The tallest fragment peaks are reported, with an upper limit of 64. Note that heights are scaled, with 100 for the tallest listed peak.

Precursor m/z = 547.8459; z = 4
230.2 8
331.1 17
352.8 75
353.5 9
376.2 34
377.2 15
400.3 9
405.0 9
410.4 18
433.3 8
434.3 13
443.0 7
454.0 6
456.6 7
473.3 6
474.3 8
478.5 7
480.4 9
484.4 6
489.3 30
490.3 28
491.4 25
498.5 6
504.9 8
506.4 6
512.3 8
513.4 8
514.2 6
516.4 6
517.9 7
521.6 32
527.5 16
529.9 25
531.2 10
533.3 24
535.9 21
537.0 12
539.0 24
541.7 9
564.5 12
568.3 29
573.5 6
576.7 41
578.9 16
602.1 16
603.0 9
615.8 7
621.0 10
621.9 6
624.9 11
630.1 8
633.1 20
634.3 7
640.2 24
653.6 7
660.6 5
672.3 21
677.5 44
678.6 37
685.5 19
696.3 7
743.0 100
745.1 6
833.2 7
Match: [TMT6plex]-LK[TMT6plex]VIQSLEDTAK[TMT6plex]R
Conf.: firm, 99%
Theoretical neutral mass: 2187.3559 Da; Matched intensity: 24%; Cleavages seen: 6 of 12; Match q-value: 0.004; From protein: TBC1 domain family member 9B (TBC1D9B, Q66K14); Species: Homo sapiens; Order not fixed by the main ion series: L1-K2, I4-S6, T10-R13
Matched peaks:
y(4)++ 352.8
b(3)++ 400.3
y(5)++ 410.4
b(6)++ 564.5
b(7)++ 621.0
b(8)++ 685.5
b(9)++ 743.0
y(11)++ 745.1

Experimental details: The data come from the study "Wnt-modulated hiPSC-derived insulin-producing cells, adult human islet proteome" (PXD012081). Sample: Homo sapiens. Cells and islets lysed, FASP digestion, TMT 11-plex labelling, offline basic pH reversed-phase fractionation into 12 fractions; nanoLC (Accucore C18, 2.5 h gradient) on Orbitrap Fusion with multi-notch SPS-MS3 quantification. Sample details: run type: fraction series; material: hiPSC-derived pancreatic endocrine cells and adult pancreatic islets (mixed in TMT pool); extract: basic pH reversed-phase peptide fraction. The proteins underwent trypsin digestion. The spectra come from Orbitrap Fusion, and fragmentation was by CID. MS2 resolution: low (0.5 m/z tolerance).